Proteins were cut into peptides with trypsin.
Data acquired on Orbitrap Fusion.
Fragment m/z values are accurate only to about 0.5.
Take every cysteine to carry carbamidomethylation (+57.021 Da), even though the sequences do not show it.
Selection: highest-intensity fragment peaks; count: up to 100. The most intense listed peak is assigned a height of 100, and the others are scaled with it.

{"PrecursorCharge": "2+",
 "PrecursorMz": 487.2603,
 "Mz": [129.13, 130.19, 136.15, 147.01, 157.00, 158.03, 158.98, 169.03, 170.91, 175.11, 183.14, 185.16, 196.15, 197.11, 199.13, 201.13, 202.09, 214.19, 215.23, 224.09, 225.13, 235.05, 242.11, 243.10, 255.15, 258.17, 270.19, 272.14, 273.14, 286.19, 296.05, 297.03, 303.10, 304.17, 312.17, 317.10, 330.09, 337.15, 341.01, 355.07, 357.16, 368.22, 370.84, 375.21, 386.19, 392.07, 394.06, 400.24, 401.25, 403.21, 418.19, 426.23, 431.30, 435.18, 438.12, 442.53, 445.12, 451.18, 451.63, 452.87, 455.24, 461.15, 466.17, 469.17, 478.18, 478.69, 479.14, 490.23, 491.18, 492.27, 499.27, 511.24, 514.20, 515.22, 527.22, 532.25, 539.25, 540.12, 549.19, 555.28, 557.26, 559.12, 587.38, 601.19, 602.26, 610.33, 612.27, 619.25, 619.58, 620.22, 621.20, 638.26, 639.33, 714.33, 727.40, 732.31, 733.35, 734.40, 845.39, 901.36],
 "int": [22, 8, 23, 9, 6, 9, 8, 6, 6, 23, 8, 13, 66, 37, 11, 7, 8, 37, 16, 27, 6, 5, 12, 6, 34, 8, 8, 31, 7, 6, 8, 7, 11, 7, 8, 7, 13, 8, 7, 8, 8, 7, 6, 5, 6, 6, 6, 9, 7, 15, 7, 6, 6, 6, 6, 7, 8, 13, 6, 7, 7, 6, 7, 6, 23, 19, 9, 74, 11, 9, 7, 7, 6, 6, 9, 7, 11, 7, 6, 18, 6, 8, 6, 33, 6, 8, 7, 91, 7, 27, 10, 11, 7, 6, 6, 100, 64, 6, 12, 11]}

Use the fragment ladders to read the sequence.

Precursor m/z 487.2603, charge 2+, neutral mass 972.506 Da.

In the y series, reading runs from the C-terminus and begins at water plus a proton (19.018):
y1 175.11: +156.09 = R
y2 272.14: +97.03 = P
y3 403.21: +131.07 = M
y4 490.23: +87.02 = S
y5 619.25: +129.02 = E
y6 732.31: +113.06 = L/I
y7 845.39: +113.08 = L/I
Delta mass, final y ion to intact peptide (MH+): 128.12 = K/Q

The spectrum is assigned to QIIESMPR, calculated mass 972.506 Da. The ladders do not distinguish L from I or K from Q.

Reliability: firm, 99%
Labelled peaks:
y1+	175.11
y2+	272.14
y3+	403.21
y4+	490.23
y5+	619.25
y6+	732.31
y7+	845.39
b2+	242.11
y1-NH3+	158.03
y2-NH3+	255.15
y3-NH3+	386.19
y6-H2O+	714.33
b2-H2O+	224.09
b3-H2O+	337.15
b4-H2O+	466.17
a2+	214.19
parent-H2O++	478.18
y4+ isotope	491.18